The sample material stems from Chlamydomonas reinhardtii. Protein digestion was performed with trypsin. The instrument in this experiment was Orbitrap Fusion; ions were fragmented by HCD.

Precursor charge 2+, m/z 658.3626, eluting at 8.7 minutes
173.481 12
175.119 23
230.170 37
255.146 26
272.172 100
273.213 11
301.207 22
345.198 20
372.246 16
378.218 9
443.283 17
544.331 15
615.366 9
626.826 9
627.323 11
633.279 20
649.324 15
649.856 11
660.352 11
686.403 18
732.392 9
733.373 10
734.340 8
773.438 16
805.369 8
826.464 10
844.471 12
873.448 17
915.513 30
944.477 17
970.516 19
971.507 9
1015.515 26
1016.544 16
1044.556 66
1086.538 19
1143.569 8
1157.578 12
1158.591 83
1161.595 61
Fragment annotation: 175.119 y1+ +R, 272.172 y2+ +P, 873.448 y9+, 944.477 y10+ +A, 1015.515 y11+ +A, 301.207 b1+ +(+229.16)-A, 372.246 b2+ +A, 443.283 b3+ +A, 544.331 b4+ +T, 615.366 b5+ +A, 686.403 b6+ +A, 773.438 b7+ +S, 844.471 b8+ +A, 915.513 b9+ +A, 1044.556 b10+ +E, 255.146 y2-NH3+, 826.464 b8-H2O+, 273.213 a1+, 649.856 p-NH3++, 230.170 tag ion
Leading candidate: (+229.16)-AAATAASAAEPR
Confidence: 0.99
Lower-ranked matches: none
Chemical formula: C52[13C]4H95N16[15N]O19
Calculated monoisotopic mass: 1314.7095 Da
Precursor mass error: +0.9 ppm
Explained intensity: 58%
Bonds covered: 11 of 11
From protein: PhoD-like phosphatase domain-containing protein (CHLRE_02g074950v5, A0A2K3E031)
Protein positions: 117-128
Species: Chlamydomonas reinhardtii
Precursor neutral mass: 1314.711 Da